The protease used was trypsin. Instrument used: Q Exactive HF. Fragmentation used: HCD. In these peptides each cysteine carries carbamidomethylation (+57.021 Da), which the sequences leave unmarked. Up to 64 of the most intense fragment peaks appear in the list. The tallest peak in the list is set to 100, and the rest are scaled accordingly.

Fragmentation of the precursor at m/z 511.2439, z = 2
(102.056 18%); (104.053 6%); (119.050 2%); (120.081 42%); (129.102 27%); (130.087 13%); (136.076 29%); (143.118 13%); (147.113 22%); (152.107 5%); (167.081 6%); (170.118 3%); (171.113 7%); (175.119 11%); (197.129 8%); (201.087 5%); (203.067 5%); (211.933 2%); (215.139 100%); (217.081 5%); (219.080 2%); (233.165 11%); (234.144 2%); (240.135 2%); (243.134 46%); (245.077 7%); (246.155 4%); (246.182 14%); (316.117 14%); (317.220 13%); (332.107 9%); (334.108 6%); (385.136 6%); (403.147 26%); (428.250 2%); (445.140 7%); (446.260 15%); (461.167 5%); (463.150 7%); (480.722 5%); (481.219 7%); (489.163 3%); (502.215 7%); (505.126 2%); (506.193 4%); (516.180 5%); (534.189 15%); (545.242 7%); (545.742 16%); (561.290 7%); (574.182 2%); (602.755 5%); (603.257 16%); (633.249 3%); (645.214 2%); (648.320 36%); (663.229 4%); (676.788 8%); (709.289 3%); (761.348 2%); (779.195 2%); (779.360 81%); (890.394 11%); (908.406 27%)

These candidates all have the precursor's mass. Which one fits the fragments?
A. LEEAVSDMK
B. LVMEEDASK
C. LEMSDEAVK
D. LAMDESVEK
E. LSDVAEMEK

C, i.e. LEMSDEAVK. Matched b and y ions: 4 for A, 3 for B, 9 for C, 2 for D and 2 for E.

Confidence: 90%
Peak annotations: a2 215.139; y7 779.360; b2 243.134; y6 648.320; y1-H2O 129.102; y8 908.406; internal-SDEA 403.147; y1 147.113; immonium E 102.056; y4 446.260; internal-DEA 316.117; y2 246.182; internal-AV-CO 143.118; y1-NH3 130.087; y3 317.220; y8-H2O 890.394; internal-SDE 332.107; internal-EMSD 463.150; internal-AV 171.113; internal-DE 245.077; y5 561.290; immonium M 104.053; internal-MSD 334.108; internal-EA 201.087; internal-DE-CO 217.081; internal-SD 203.067; y4-H2O 428.250; internal-MS 219.080; y7-H2O 761.348